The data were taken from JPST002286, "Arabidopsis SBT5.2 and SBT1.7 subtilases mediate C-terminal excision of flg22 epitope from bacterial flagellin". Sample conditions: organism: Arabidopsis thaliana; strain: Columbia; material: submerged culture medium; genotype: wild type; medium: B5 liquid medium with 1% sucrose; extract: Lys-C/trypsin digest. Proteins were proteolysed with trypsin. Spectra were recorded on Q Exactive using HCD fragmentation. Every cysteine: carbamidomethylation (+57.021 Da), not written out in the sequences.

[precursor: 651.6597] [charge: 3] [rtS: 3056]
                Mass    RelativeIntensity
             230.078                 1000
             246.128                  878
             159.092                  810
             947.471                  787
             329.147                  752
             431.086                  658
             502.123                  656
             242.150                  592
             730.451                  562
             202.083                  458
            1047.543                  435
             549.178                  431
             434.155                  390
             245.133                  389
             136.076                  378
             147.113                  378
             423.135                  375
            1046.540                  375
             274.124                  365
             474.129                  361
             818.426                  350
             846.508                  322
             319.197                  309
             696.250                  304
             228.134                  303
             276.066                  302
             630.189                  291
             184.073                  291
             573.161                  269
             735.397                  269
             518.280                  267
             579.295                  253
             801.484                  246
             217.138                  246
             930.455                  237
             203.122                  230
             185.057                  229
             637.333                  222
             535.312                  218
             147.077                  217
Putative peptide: IQYSVTWQENSVEIEK - 0.90
PTMs: none | Molecular formula: C87H133N21O30 | Calculated mass: 1951.9527 Da | Share of listed intensity explained: 22% | Bond coverage: 5 of 15 | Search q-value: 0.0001 | Neutral mass: 1951.957 Da
Interpreted peaks: imm(W) 159.092, y8 947.471, b2 242.150, imm(Y) 136.076, y1 147.113, y7 818.426, y4 518.280